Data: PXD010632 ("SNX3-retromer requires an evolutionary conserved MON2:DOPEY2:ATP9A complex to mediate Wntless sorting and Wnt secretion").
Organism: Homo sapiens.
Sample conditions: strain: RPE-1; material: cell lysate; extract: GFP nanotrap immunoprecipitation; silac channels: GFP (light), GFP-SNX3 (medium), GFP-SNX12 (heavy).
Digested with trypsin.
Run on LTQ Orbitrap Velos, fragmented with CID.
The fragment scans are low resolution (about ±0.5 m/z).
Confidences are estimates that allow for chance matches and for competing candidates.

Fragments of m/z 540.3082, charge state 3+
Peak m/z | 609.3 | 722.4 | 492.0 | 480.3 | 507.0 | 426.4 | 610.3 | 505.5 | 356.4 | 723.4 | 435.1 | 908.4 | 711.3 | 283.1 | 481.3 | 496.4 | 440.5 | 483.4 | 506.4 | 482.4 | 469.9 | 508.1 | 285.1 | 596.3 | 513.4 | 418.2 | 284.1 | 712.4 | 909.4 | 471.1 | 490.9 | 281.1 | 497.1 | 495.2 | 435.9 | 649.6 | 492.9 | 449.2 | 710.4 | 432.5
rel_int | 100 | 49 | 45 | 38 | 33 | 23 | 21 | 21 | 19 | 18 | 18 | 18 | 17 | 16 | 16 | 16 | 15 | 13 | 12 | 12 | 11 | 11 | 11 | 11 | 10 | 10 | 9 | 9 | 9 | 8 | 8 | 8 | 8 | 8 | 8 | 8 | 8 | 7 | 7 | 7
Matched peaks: y4+ (609.3), y5+ (722.4), y3+ (480.3), y4+ 13C (610.3), b6++ (356.4), y5+ 13C (723.4), y6+ (908.4), b6+ (711.3), b5+ (596.3), b6+ 13C (712.4), y6+ 13C (909.4), b7++ (449.2)
Peptide candidates: {"R(+6)VSK(+4)DDWLEWLR(+6)": "99%"}
Mods: a heavy SILAC label on R1, a SILAC label on K4 and a heavy SILAC label on R12; Precursor error: +3.7 ppm; From protein: Serine/threonine-protein kinase mTOR (MTOR, P42345); Species: Homo sapiens